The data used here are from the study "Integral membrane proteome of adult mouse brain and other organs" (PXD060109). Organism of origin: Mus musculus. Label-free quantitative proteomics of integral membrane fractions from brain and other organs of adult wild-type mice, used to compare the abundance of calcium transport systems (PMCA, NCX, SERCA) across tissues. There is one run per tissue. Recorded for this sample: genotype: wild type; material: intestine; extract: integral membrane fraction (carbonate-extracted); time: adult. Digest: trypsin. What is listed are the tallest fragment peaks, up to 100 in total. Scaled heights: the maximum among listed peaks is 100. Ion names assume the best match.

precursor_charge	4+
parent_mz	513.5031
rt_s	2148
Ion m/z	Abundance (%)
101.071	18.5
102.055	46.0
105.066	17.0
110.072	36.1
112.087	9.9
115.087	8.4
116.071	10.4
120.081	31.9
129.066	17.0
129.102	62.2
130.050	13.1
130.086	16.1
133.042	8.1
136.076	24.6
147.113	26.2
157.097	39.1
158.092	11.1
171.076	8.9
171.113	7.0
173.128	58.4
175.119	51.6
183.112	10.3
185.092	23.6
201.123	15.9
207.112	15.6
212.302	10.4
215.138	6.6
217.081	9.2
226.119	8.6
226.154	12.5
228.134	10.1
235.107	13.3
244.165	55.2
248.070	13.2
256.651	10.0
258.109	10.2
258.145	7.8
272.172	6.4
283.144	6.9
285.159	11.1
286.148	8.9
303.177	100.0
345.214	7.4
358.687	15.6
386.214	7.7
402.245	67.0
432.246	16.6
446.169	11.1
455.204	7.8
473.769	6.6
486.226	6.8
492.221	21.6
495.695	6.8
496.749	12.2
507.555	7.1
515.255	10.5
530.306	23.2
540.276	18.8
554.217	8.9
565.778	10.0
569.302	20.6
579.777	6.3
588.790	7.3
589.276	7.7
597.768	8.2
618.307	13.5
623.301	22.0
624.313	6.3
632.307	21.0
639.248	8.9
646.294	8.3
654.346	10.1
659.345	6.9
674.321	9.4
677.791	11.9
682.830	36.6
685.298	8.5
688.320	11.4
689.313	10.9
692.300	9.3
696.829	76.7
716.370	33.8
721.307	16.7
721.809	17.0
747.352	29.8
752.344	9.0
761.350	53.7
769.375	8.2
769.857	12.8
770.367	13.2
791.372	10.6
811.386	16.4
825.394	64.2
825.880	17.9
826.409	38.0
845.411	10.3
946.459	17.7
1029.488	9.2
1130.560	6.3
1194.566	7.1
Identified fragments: y(1) (175.119); y(3) (303.177); y(4) (402.245); y(5) (530.306); y(6) (659.345); b(3) (386.214); b(4) (515.255); b(8)++ (496.749); b(10)++ (588.790); b(11)++ (632.307); b(12)++ (696.829); b(13)++ (761.350); y(1)-NH3 (158.092); y(3)-NH3 (286.148); b(11)-H2O++ (623.301); b(12)-NH3++ (688.320); b(13)-H2O++ (752.344); int. VGA (228.134); imm Q (101.071); imm E (102.055); imm R-NH3 (112.087); imm Y (136.076)
Putative IDs: {"RQTEGTYRPSSEEQVGAR": "99%"}
PTMs: none
Formula: C83H135N29O32
Bond coverage: 10 of 17
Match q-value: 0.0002
Source protein: Protein crumbs homolog 3 (Crb3, Q8QZT4)
Position in protein: 80-97
Measured neutral mass: 2049.983 Da
Residues the ladder does not order: R1-T3, G5-R8, P9-S10, G16-A17